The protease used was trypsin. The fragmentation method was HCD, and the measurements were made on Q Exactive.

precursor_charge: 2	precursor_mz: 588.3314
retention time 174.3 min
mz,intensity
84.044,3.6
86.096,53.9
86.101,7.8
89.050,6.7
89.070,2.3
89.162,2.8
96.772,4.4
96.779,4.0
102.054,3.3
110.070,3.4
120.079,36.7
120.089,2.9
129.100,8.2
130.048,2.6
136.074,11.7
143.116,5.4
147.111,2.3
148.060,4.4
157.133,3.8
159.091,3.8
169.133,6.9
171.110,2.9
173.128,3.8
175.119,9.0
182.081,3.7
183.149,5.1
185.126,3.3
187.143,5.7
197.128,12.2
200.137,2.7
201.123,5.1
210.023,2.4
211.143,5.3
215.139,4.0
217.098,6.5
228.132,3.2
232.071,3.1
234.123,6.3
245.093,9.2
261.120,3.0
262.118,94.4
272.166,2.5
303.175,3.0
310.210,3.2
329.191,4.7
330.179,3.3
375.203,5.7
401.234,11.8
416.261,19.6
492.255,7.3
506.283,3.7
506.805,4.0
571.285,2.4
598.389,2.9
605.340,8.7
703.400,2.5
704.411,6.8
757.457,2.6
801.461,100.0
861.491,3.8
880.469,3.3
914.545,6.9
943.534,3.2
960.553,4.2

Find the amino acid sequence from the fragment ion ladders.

A neutral mass of 1174.648 Da follows from the precursor at m/z 588.3314 with charge 2+.

In the y series, reading runs from the C-terminus and begins at water plus a proton (19.018):
y1 175.119: +156.101 = R
y3 329.191: +154.072 = tentatively G + P, order unknown
y4 492.255: +163.064 = Y
y5 605.340: +113.085 = L/I
y6 704.411: +99.071 = V
y7 801.461: +97.050 = P
y8 914.545: +113.084 = L/I
From: last y ion; to: whole peptide (MH+); difference: 261.11 = tentatively F + N, order unknown

b ions, from the N-terminus, starting at a proton (1.007):
b2 262.118: +261.111 = tentatively F + N, order unknown
b3 375.203: +113.085 = L/I

That gives [261.111 Da]LPVLY[154.072 Da]R; these steps do not settle the rest. L stands for leucine or isoleucine, which have the same mass.

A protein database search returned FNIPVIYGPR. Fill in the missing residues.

Gap 261.111 -> FN (261.111)
Gap 154.072 -> GP (154.074)
Peptide mass: 1174.650 Da (calculated).

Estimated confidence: 0.99
What each peak is:
y7: 801.46
b2: 262.12
immonium L/I: 86.10
immonium F: 120.08
int(PV): 197.13
y7(2+): 401.23
immonium Y: 136.07
b2-NH3: 245.09
y1: 175.12
y5: 605.34
y4: 492.26
int(PV-CO): 169.13
y8: 914.55
y6: 704.41
a2: 234.12
b3: 375.20
int(IP): 211.14
int(IP-CO): 183.15
y3: 329.19
y9-NH3(2+): 506.28
int(IPV): 310.21
y5(2+): 303.18